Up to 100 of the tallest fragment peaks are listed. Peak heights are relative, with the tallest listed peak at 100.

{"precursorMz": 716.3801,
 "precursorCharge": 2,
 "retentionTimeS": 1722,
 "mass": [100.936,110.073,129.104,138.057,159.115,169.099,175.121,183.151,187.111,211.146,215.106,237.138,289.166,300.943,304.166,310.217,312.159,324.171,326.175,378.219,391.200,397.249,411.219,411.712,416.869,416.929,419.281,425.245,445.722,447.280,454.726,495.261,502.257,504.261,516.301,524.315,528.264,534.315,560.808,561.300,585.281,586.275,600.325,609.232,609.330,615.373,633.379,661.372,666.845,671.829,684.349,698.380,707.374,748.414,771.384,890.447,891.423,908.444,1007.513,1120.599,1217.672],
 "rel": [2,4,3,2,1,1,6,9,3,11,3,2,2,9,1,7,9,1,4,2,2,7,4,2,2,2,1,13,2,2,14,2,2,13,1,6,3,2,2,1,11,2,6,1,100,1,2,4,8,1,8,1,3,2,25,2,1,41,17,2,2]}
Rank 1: VDPIVHSVGHSER, high, 99%
Chemical formula: C61H98N20O20 | Precursor mass error: +13.3 ppm | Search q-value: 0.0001
Fragment annotation:
y11²⁺: 609.330
y8: 908.444
y7: 771.384
y9: 1007.513
y8²⁺: 454.726
y9²⁺: 504.261
b4: 425.245
y5: 585.281
internal-PI: 211.146
internal-PI-CO: 183.151
b3: 312.159
y12²⁺: 666.845
y6: 684.349
internal-PIV: 310.217
a4: 397.249
b5: 524.315
y11-H2O²⁺: 600.325
y1: 175.121
internal-DPI: 326.175
b6: 661.372
Imm-H: 110.073
b2: 215.106
precursor-H2O²⁺: 707.374
a2: 187.111
y4: 528.264
y10²⁺: 560.808
a6: 633.379
y10: 1120.599
b7: 748.414
internal-PIVH: 447.280
y8-H2O²⁺: 445.722
internal-VH: 237.138
y3: 391.200
y8-NH3: 891.423
internal-VHS: 324.171
y2: 304.166

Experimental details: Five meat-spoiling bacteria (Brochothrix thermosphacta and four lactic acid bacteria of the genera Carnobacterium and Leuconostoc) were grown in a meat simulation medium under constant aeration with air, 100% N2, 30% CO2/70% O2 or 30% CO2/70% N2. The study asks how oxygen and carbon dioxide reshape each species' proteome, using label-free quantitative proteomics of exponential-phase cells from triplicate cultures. The protein sample was treated with trypsin for digestion. Tandem mass spectra were obtained on Q Exactive HF-X by means of HCD fragmentation.